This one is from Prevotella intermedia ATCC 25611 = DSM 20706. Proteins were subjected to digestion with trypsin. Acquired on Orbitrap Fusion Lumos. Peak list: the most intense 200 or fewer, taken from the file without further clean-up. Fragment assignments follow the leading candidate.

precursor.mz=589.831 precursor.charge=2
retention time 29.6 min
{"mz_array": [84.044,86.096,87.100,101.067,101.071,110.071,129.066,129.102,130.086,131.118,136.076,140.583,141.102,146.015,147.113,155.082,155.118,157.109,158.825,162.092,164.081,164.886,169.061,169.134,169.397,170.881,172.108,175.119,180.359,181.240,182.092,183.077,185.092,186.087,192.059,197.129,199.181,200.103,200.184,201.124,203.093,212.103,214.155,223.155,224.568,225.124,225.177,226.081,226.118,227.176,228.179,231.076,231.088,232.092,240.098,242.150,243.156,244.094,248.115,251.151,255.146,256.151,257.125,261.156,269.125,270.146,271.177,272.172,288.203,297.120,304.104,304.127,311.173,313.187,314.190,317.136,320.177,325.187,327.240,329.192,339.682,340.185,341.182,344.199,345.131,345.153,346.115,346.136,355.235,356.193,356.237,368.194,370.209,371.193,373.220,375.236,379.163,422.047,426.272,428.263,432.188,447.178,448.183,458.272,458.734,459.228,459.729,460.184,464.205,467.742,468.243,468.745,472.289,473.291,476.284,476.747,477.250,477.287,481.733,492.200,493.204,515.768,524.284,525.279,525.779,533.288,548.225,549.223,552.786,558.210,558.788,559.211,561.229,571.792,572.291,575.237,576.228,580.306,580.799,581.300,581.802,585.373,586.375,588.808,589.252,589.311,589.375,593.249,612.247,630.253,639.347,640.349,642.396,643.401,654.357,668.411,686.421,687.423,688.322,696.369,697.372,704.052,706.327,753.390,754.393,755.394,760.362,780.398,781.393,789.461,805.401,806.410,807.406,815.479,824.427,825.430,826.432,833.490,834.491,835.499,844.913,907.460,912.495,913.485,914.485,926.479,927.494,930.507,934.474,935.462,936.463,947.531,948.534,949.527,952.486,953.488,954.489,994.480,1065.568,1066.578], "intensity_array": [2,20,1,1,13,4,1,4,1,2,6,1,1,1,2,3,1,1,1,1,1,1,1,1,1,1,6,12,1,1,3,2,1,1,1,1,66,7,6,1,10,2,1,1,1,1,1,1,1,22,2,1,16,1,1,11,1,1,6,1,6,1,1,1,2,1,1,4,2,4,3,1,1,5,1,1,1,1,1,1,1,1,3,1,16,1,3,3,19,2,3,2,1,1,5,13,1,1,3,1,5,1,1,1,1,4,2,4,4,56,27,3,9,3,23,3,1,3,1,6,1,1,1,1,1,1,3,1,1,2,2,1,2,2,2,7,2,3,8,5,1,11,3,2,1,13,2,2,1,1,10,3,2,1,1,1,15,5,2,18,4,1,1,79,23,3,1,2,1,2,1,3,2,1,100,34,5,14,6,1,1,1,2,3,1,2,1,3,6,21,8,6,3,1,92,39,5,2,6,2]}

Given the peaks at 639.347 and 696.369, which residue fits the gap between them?
Here the gap is 57.022, a match for glycine (G) with its residue mass of 57.021.

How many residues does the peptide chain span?
11 residues long.

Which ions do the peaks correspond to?
175.119 is y1 +R; 288.203 is y2 +I; 375.236 is y3 +S; 476.284 is y4 +T; 639.347 is y5 +Y; 320.177 is y5 2+; 696.369 is y6 +G; 753.390 is y7 +G; 824.427 is y8 +A; 952.486 is y9 +Q; 476.747 is y9 2+; 1065.568 is y10 +I; 533.288 is y10 2+; 227.176 is b2 +II; 355.235 is b3 +Q; 426.272 is b4 +A; 157.109 is y1-H2O; 271.177 is y2-NH3; 458.272 is y4-H2O; 311.173 is y5-H2O 2+; 339.682 is y6-H2O 2+; 368.194 is y7-H2O 2+; 806.410 is y8-H2O; 934.474 is y9-H2O; 935.462 is y9-NH3; 467.742 is y9-H2O 2+; 524.284 is y10-H2O 2+; 199.181 is a2; 327.240 is a3; 129.066 is internal-AG; 172.108 is internal-QA-CO; 186.087 is internal-AGG; 200.103 is internal-QA; 201.124 is internal-SI; 214.155 is internal-IQ-CO; 242.150 is internal-IQ; 257.125 is internal-QAG; 313.187 is internal-IQA; 370.209 is internal-IQAG; 379.163 is internal-GGYT; 84.044 is immonium Q-NH3; 86.096 is immonium L/I; 101.071 is immonium Q; 136.076 is immonium Y; 87.100 is immonium L/I M+1; 200.184 is a2 M+1; 228.179 is b2 M+1; 243.156 is internal-IQ M+1; 314.190 is internal-IQA M+1; 356.237 is b3 M+1; 468.243 is y9-H2O 2+ M+1; 468.745 is y9-H2O 2+ M+2; 477.250 is y9 2+ M+1; 477.287 is y4 M+1; 640.349 is y5 M+1; 697.372 is y6 M+1; 754.393 is y7 M+1; 755.394 is y7 M+2; 825.430 is y8 M+1; 826.432 is y8 M+2; 936.463 is y9-NH3 M+1; 953.488 is y9 M+1; 954.489 is y9 M+2; 1066.578 is y10 M+1

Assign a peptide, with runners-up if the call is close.
IIQAGGYTSIR [secure]

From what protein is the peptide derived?
Succinate dehydrogenase (CTM58_08180, A0A2M8TVS3), residues 127 to 137 (shared; other genes: 4).

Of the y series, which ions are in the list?
y1, y2, y3, y4, y5, y6, y7, y8, y9 and y10.

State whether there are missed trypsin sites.
No, none.

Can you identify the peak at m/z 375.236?
What appears at m/z 375.236 is y3, namely the last 3 residues (SIR), charge 1+.